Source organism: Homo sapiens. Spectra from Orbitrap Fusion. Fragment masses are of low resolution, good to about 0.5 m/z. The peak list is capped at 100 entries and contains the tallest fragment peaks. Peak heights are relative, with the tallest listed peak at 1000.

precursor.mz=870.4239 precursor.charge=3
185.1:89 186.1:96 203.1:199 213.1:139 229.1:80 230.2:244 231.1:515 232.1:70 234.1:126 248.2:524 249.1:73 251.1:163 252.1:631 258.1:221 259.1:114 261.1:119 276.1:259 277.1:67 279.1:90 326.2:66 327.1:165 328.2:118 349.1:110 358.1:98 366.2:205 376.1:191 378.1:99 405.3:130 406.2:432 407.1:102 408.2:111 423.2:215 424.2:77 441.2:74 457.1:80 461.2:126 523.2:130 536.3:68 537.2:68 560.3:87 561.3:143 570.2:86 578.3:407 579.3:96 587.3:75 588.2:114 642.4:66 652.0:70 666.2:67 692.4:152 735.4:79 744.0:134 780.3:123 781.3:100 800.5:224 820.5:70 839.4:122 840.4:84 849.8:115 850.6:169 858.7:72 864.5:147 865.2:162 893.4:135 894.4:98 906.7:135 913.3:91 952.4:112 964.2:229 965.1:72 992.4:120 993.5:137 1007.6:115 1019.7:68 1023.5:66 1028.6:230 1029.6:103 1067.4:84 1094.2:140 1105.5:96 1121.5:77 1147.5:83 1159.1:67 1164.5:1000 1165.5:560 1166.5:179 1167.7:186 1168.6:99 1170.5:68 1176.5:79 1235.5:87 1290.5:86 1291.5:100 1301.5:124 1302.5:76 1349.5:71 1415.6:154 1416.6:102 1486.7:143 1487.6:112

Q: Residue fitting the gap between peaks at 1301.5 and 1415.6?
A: Difference 114.1, in line with asparagine (N) (residue mass 114.0).

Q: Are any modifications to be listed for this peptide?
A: Reportable modification: yes; a heavy SILAC label on K22.

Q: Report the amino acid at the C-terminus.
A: Lysine, written K.

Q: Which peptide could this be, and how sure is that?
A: {"QFFMEDIVLANHPDIFNPDNPK(+8.01)": "99%"}

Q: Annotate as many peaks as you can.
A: {"y_2-H2O": 234.1, "a_2": 248.2, "y_2": 252.1, "b_2-H2O": 258.1, "b_2": 276.1, "y_3": 366.2, "b_3-NH3": 406.2, "b_3-NH3 isotope": 407.1, "b_3": 423.2, "b_3 isotope": 424.2, "b_4-H2O": 536.3, "b_4-NH3": 537.2, "y_5-H2O": 560.3, "y_5": 578.3, "y_5 isotope": 579.3, "y_11-H2O++": 642.4, "b_5-NH3": 666.2, "y_6": 692.4, "y_13++": 744.0, "b_6-H2O": 780.3, "y_14++": 800.5, "b_14-H2O++": 820.5, "y_7": 839.4, "y_7 isotope": 840.4, "p-H2O+++": 864.5, "b_7-H2O": 893.4, "y_16++": 906.7, "y_8": 952.4, "y_17++": 964.2, "b_8-H2O": 992.4, "b_17-H2O++": 1007.6, "y_18-H2O++": 1019.7, "y_18++": 1028.6, "y_9": 1067.4, "y_19++": 1094.2, "b_9-H2O": 1105.5, "y_10": 1164.5, "y_10 isotope": 1165.5, "y_20++": 1167.7, "b_20-H2O++": 1170.5, "b_10-H2O": 1176.5, "b_11-H2O": 1290.5, "y_11": 1301.5, "y_11 isotope": 1302.5, "y_12": 1415.6, "y_12 isotope": 1416.6, "y_13": 1486.7, "y_13 isotope": 1487.6}

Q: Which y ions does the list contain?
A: y2, y3, y5, y6, y7, y8, y9, y10, y11, y12, y13, y14, y16, y17, y18, y19 and y20.

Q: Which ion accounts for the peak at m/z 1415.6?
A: That's y_12 at m/z 1415.6, in other words the last 12 residues (NHPDIFNPDNPK), charge 1+.

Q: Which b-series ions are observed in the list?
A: b2 and b3.

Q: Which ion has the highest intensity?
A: The peak at m/z 1164.5 comes from y_10, that is, the last 10 residues (PDIFNPDNPK), charge 1+.